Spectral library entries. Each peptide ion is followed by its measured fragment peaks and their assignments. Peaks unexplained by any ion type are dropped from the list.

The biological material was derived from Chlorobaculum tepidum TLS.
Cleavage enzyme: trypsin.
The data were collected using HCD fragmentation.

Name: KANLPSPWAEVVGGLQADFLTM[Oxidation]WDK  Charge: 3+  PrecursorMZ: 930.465
200.139 (0.33) = b2
228.134 (0.23) = GGL internal
427.265 (0.28) = b4
448.219 (0.35) = y3
484.220 (0.33) = PWAE internal
531.254 (0.21) = y4-CH4SO
539.264 (0.27) = b10-NH3(2+)
611.352 (0.25) = b6
632.302 (0.49) = y5-CH4SO
668.305 (0.31) = PSPWAE internal
696.304 (0.38) = y5
892.455 (0.41) = y7-CH4SO
894.479 (0.33) = b8
956.454 (0.20) = y7
965.517 (0.28) = b9
1007.480 (0.30) = y8-CH4SO
1078.519 (0.41) = y9-CH4SO
1094.562 (1.00) = b10
1142.513 (0.31) = y9
1193.629 (0.36) = b11
1194.635 (0.43) = b11 13C
1270.568 (0.21) = y10
1433.701 (0.26) = y13-CH4SO
1497.711 (0.33) = y13
Assignment confidence: probable, 90%

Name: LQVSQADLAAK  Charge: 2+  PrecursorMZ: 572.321
200.140 (0.15) = y2-H2O
216.098 (0.08) = SQ internal
218.150 (0.12) = y2
225.123 (0.30) = b2-NH3
228.134 (0.08) = QV internal
242.150 (1.00) = b2
271.177 (0.30) = y3-H2O
287.135 (0.07) = SQA internal
289.187 (0.16) = y3
300.156 (0.11) = ADL internal
315.130 (0.07) = QAD internal
341.219 (0.06) = b3
402.162 (0.08) = SQAD internal
402.272 (0.20) = y4
506.775 (0.16) = y10-H2O(2+)
517.298 (0.08) = y5
588.336 (0.22) = y6
699.372 (0.07) = y7-NH3
716.395 (0.10) = y7
803.426 (0.73) = y8
902.493 (0.99) = y9
1013.524 (0.12) = y10-NH3
Assignment confidence: secure, 99%

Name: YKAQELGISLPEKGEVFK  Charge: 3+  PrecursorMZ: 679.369
292.165 (0.24) = b2
294.181 (0.18) = y2
329.145 (0.17) = AQE internal
467.256 (0.38) = y8(2+)
640.331 (0.21) = PEKGEV internal
707.409 (0.14) = y6
790.409 (0.24) = b7
836.447 (0.16) = y7
872.977 (0.15) = y16(2+)
933.502 (1.00) = y8
990.521 (0.20) = b9
1133.621 (0.27) = y10
1303.721 (0.19) = y12
Assignment confidence: probable, 90%

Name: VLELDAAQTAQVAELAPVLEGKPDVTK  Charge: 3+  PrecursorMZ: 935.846
185.165 (0.62) = a2
197.128 (0.28) = PV internal
200.103 (0.22) = AQ internal
201.087 (0.08) = AE internal
213.160 (0.61) = b2
215.139 (0.16) = LE-CO internal
243.134 (0.22) = LE internal
268.166 (0.12) = APV internal
299.171 (0.09) = AQV internal
300.156 (0.15) = LDA internal
301.151 (0.13) = AQT internal
310.213 (0.12) = PVL internal
312.155 (0.09) = PDV internal
314.171 (0.11) = AEL internal
340.150 (0.12) = ELD-H2O internal
342.202 (0.32) = b3
358.161 (0.11) = ELD internal
371.196 (0.08) = LDAA internal
400.220 (0.08) = TAQV internal
439.254 (0.14) = PVLE internal
471.246 (0.09) = LELD internal
559.309 (0.52) = y5
591.840 (0.11) = y11(2+)
624.372 (0.26) = PVLEGK internal
641.352 (0.11) = b6
744.425 (0.28) = y7
873.466 (0.19) = y8
986.552 (0.25) = y9
1085.623 (0.09) = y10
1182.673 (1.00) = y11
1253.716 (0.36) = y12
1366.795 (0.21) = y13
1495.843 (0.10) = y14
1496.855 (0.10) = y14 13C
1566.877 (0.29) = y15
1665.937 (0.12) = y16
Assignment confidence: secure, 99%

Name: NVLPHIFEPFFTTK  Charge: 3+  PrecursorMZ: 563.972
183.149 (0.06) = LP-CO internal
186.124 (1.00) = a2
207.124 (0.09) = PH-CO internal
211.144 (0.06) = LP internal
214.119 (0.27) = b2
217.134 (0.06) = PF-CO internal
223.155 (0.26) = HI-CO internal
230.150 (0.06) = y2-H2O
235.119 (0.68) = PH internal
245.129 (0.09) = PF internal
248.161 (0.16) = y2
251.150 (0.22) = HI internal
327.203 (0.06) = b3
348.204 (0.27) = LPH internal
370.704 (0.14) = y6(2+)
392.198 (0.07) = PFF internal
495.271 (0.07) = PHIF internal
496.278 (0.24) = y4
527.263 (0.13) = HIFE internal
624.316 (0.16) = PHIFE internal
633.832 (0.36) = y10(2+)
643.347 (0.15) = y5
682.357 (0.25) = y11(2+)
722.388 (0.07) = y6-H2O
740.400 (0.72) = y6
851.435 (0.09) = y7-H2O
869.444 (0.12) = y7
1016.513 (0.58) = y8
1129.597 (0.38) = y9
1266.660 (0.09) = y10
Assignment confidence: secure, 99%